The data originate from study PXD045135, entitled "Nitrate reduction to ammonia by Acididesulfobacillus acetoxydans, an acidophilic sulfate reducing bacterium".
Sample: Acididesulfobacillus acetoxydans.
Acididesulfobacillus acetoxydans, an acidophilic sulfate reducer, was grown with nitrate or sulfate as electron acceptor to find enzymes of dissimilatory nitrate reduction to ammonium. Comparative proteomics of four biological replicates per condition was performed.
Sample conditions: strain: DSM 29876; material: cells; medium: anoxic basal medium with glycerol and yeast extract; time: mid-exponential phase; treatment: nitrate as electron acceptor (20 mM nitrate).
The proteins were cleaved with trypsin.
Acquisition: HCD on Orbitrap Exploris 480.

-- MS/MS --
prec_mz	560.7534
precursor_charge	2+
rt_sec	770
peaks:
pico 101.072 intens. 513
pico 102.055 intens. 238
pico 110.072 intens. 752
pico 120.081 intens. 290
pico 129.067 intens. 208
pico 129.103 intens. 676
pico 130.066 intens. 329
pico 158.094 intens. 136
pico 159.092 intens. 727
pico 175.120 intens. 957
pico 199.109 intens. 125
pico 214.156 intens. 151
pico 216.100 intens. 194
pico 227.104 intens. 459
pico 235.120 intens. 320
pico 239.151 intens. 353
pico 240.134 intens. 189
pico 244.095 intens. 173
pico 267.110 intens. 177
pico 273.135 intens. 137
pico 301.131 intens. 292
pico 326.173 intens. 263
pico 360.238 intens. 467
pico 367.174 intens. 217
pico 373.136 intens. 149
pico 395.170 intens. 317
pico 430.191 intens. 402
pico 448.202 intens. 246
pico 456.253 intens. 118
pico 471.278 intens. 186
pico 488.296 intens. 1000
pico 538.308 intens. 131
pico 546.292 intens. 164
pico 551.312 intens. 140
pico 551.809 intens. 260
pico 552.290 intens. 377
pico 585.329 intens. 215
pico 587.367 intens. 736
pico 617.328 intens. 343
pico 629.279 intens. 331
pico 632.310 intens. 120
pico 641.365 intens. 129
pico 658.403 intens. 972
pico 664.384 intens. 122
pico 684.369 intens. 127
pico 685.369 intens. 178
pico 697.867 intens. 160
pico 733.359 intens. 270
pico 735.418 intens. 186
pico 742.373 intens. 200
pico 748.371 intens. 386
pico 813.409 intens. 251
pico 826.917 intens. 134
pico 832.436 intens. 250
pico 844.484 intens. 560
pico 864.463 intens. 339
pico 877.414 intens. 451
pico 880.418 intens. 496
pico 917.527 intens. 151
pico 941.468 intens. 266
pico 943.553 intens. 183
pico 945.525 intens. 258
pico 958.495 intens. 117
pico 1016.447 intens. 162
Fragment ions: Imm-E 102.055, y1-17 158.094, y1 175.120, a2 216.100, b2 244.095, b3 373.136, y4 546.292, y5 617.328, y6 748.371, y7 877.414
Candidates, best first:
  NEEMAEEIR: fairly confident
Molecular formula: C44H73N13O19S | Precursor mass error: +5.0 ppm | Protein: Hydrogenase accessory protein HypB (DEACI_1592, A0A8S0XXC8) | Residues: 15-23 | Neutral mass: 1119.492 Da | Residues whose order the peaks leave open: N1-E2, E6-I8
Probable second peptide in the scan: GAEHPHLAQKPEVWAVQGKR (4+), giving b2 129.067, y3 360.238, b4 395.170, y4 488.296, y5 587.367, b6 629.279, y6 658.403, b7 742.373, b8 813.409, y7 844.484, b9 941.468, y8 943.553